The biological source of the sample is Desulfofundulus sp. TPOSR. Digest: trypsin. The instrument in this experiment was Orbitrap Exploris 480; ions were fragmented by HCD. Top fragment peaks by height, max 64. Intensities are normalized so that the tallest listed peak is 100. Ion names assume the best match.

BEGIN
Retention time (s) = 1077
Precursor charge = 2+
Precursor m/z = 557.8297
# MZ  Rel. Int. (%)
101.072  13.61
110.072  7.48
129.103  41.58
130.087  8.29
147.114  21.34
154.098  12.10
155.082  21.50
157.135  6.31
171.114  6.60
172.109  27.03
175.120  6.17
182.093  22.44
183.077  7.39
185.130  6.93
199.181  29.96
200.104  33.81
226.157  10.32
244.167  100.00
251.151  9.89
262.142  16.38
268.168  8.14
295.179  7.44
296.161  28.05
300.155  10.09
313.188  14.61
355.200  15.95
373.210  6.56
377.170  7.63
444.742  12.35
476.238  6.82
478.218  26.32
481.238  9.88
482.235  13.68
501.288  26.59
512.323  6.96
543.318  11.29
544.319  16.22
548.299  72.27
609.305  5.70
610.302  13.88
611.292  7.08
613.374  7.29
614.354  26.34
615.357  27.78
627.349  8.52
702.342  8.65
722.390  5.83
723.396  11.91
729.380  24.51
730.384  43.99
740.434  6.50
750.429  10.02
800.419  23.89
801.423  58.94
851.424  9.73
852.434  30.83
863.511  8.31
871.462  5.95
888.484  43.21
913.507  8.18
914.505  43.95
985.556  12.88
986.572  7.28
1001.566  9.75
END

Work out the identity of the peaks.
y1 at 147.114; y2 at 262.142; y3 at 377.170; y4 at 476.238; y8 at 888.484; y8^2 at 444.742; y9 at 1001.566; y9^2 at 501.288; y1-H2O at 129.103; y1-NH3 at 130.087; y8-NH3 at 871.462; a2 at 199.181

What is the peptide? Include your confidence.
  ILGNLKVDDK [99%]
Another precursor seems to contribute: QALADAGLEPK, 2+, precursor 556.80. Ions: b2 at 200.104; y2 at 244.167; b3 at 313.188; y3 at 373.210; y5 at 543.318; y6 at 614.354; y7 at 729.380; y8 at 800.419; y9 at 913.507